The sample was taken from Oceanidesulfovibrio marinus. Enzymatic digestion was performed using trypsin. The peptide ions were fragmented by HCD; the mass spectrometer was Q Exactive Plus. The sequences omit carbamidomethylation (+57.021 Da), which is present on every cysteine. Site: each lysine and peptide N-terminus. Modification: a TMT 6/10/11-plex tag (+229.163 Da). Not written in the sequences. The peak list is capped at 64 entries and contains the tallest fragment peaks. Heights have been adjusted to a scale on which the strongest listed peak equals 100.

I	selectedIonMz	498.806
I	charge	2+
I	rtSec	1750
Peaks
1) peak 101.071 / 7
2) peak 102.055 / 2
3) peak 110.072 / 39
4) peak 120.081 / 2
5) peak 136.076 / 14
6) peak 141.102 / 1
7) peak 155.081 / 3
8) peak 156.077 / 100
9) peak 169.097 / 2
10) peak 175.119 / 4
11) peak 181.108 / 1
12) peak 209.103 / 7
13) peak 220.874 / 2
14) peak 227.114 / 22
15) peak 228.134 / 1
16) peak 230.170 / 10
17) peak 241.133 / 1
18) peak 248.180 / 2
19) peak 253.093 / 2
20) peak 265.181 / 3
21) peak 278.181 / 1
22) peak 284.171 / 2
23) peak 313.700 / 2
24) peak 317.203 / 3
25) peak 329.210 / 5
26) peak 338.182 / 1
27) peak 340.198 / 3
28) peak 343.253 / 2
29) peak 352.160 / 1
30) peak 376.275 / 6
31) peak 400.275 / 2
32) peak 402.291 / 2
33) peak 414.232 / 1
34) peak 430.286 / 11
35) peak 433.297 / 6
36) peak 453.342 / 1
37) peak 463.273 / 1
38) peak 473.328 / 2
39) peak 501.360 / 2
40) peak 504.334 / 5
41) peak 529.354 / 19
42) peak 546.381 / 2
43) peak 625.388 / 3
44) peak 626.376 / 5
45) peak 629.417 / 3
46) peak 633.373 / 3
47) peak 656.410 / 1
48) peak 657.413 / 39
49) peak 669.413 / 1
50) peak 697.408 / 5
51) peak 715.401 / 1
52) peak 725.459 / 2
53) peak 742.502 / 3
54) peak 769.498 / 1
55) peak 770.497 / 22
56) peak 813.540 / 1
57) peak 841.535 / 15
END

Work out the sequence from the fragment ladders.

The neutral mass calculated from the precursor m/z 498.806 and charge 2+ is 995.597 Da.

y series, C-terminal end first, starting from the mass of water plus a proton (19.018):
y1 156.077: +137.059 = H
y2 227.114: +71.037 = A
y3 340.198: +113.084 = L/I
What remains between the final y ion and the whole peptide (MH+)? 656.41 = an unresolved gap

From a start of one proton (1.007), the b ions read from the N-terminal end:
b1 317.203: +316.196 = S with the terminal +229.16
b2 430.286: +113.083 = L/I
b3 529.354: +99.068 = V
b4 657.413: +128.059 = Q
b5 770.497: +113.084 = L/I
b6 841.535: +71.038 = A
Difference between MH+ less water and the last b ion: 137.06 = H

The spectrum matches SLVQLAH, whose calculated mass is 995.597 Da. The steps do not tell L from I, so the letters chosen there are not shown by the ladders.

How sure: near certain, 98%
Peak annotations: 156.077 -> y1, 227.114 -> y2, 340.198 -> y3, 317.203 -> b1, 430.286 -> b2, 529.354 -> b3, 657.413 -> b4, 770.497 -> b5, 841.535 -> b6, 209.103 -> y2-H2O, 402.291 -> a2, 501.360 -> a3, 629.417 -> a4, 742.502 -> a5, 813.540 -> a6, 228.134 -> int. VQ, 101.071 -> immonium Q, 110.072 -> immonium H, 230.170 -> whole tag